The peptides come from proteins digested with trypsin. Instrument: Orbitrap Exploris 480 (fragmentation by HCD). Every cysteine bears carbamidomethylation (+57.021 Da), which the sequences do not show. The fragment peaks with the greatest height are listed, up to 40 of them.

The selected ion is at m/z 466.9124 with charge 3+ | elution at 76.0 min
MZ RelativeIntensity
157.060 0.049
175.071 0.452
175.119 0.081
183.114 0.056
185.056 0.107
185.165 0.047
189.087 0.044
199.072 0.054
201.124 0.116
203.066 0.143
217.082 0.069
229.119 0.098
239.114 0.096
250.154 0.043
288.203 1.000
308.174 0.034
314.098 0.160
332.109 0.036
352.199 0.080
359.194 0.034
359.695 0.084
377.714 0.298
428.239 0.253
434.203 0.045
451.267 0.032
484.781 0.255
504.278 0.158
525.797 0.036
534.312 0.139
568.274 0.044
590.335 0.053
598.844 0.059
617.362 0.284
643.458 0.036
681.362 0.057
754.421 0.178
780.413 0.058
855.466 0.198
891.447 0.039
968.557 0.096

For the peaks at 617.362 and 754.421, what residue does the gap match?
Gap: 137.059 | Match: histidine (H) | Residue mass: 137.059

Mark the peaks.
- 175.071: a2
- 175.119: y1
- 185.056: b2-H2O
- 189.087: SE-CO internal
- 199.072: SE-H2O internal
- 201.124: EV-CO internal
- 203.066: b2
- 217.082: SE internal
- 229.119: EV internal
- 239.114: TH internal
- 288.203: y2
- 314.098: b3-H2O
- 332.109: b3
- 352.199: LTH internal
- 377.714: y6++
- 428.239: y7++
- 451.267: VLTH internal
- 484.781: y8++
- 504.278: y4
- 525.797: y9-NH3++
- 534.312: y9++
- 617.362: y5
- 754.421: y6
- 855.466: y7
- 968.557: y8

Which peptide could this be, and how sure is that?
DSEVLTHLTDIR - near certain

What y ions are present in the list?
y1, y2, y4, y5, y6, y7, y8 and y9.

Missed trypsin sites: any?
No site was missed.

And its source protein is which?
Nucleosome assembly protein (RvY_09952-1, A0A1D1VK46, Ramazzottius varieornatus), residues 149 to 160.